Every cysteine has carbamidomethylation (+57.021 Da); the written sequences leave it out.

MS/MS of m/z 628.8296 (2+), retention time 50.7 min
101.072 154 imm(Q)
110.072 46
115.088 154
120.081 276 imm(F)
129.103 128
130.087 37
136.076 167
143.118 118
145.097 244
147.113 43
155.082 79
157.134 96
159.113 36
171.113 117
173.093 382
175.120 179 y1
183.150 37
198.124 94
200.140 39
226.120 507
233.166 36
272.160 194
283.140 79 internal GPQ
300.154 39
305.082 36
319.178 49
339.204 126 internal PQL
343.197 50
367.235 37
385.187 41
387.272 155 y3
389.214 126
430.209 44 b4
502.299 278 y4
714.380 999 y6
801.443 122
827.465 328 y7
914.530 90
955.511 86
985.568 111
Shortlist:
- FGPQLPDDLVR, 90%
Modifications: none
Monoisotopic mass: 1255.6561 Da
Precursor error: -9.1 ppm
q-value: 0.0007
Protein: Endoplasmic reticulum-Golgi intermediate compartment protein (SMACR_04901, A0A8S8ZLH8)
Residues: 257-267

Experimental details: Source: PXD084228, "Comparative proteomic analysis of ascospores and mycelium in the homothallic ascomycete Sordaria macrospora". The sample comes from Sordaria macrospora. Recorded for this sample: genotype: wild type; medium: SWG medium. Protease for the digest: trypsin. Data were collected with HCD fragmentation on Q Exactive HF.